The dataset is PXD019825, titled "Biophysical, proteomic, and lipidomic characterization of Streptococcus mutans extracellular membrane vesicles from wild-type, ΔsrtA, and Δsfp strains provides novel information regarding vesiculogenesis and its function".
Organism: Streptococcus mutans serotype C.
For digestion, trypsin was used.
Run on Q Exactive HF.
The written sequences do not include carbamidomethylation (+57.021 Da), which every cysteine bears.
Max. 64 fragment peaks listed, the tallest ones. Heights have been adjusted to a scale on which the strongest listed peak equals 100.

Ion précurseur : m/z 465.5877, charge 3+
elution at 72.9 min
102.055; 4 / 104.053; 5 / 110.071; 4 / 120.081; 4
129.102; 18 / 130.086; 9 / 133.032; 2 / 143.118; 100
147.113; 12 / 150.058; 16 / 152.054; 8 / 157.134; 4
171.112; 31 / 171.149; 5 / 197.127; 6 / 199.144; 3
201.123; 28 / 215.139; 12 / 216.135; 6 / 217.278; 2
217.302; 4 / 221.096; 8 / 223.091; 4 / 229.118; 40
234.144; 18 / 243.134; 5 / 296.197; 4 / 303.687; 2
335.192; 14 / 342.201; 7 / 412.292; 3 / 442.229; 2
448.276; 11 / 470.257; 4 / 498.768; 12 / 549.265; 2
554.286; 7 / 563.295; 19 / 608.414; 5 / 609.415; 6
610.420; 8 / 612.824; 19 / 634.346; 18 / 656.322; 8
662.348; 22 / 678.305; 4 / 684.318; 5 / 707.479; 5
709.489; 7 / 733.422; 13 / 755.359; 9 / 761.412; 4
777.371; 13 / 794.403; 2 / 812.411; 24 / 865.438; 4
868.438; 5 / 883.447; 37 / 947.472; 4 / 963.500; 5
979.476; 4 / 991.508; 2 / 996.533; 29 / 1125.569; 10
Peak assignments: none made
Candidates, best first: no peptide assigned